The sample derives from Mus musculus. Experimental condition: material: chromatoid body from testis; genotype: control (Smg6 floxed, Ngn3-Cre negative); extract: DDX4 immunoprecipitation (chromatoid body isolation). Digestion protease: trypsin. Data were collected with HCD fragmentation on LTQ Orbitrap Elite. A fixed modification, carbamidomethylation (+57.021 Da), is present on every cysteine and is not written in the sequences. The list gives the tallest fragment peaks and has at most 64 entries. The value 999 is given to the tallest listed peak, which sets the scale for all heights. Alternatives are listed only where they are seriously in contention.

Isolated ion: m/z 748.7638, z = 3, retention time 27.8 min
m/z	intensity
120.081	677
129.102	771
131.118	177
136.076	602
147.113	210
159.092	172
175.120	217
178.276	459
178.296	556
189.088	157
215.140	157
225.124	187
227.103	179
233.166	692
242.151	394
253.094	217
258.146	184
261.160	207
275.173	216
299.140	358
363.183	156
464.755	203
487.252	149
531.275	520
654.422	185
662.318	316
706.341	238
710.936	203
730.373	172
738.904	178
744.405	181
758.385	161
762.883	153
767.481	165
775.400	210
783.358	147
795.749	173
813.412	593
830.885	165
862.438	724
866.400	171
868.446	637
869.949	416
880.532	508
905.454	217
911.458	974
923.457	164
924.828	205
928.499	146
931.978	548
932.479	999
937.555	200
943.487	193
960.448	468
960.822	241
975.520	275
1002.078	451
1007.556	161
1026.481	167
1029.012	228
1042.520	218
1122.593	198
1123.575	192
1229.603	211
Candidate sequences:
  IQENPEIWLTRPLPPSLLK	good
Mods: none
Elemental formula: C105H170N26O28
Calculated mass: 2243.2678 Da
Cleavages seen: 8 of 18
Measured neutral mass: 2243.270 Da
Ions assigned: 129.102: y(1)-H2O, 147.113: y(1), 159.092: imm W, 225.124: b(2)-NH3, 242.151: b(2), 654.422: y(6), 710.936: y(12)²⁺, 767.481: y(13)²⁺, 880.532: y(15)²⁺, 937.555: y(16)²⁺, 1002.078: y(17)²⁺, 1123.575: b(9)